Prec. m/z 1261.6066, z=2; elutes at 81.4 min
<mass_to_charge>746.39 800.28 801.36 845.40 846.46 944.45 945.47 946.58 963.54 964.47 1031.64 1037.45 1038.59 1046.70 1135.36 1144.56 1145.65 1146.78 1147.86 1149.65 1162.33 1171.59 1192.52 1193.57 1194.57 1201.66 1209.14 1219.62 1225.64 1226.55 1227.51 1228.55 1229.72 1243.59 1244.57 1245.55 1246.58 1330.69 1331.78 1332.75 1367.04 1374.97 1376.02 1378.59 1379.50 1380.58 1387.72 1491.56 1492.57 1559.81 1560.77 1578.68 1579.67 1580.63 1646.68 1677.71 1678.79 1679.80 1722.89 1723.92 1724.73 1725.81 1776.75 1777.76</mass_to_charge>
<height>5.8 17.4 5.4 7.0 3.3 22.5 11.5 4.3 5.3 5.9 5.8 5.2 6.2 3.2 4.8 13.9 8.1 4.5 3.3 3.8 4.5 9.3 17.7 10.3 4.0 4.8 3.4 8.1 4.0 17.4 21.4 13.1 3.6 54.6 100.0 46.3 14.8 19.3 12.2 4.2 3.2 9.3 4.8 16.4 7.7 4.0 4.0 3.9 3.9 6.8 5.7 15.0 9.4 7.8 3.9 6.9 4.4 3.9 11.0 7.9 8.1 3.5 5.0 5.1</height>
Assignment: KQNFDIVVSLWGGDYPEGSTFY (prob. 90%)
Mods: none
Theoretical neutral mass: 2521.1802 Da
Error: +7.3 ppm
Termini: one end was not made by the enzyme
Residues whose order the peaks leave open: K1-I6, G13-D14, P16-Y22
Peak assignments: b6 at 746.39, y7 at 800.28, y7 13C at 801.36, b7 at 845.40, b7 13C at 846.46, b8 at 944.45, b8 13C at 945.47, y8 at 963.54, b9 at 1031.64, y10 at 1135.36, b10 at 1144.56, b10 13C at 1145.65, y11 at 1192.52, y11 13C at 1193.57, b11 at 1330.69, b11 13C at 1331.78, y12 at 1378.59, y12 13C at 1379.50, b12 at 1387.72, y13 at 1491.56, y13 13C at 1492.57, b14 at 1559.81, y14 at 1578.68, y14 13C at 1579.67, y15 at 1677.71, y15 13C at 1678.79, b15 at 1722.89, b15 13C at 1723.92, y16 at 1776.75, y16 13C at 1777.76

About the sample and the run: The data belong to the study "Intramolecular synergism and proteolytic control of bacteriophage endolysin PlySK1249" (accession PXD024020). Species listed for the study: Streptococcus agalactiae FSL S3-026 and Streptococcus dysgalactiae subsp. equisimilis SK1249. Peptidoglycan digests were filtered (5 kDa) and C18-desalted; gel bands and FASP-digested fractions were trypsin-digested. Nano-LC C18 reversed phase, data-dependent HCD on Q Exactive Plus or Orbitrap Fusion. The enzyme used for digestion was trypsin. Fragment tolerance: 0.5 m/z.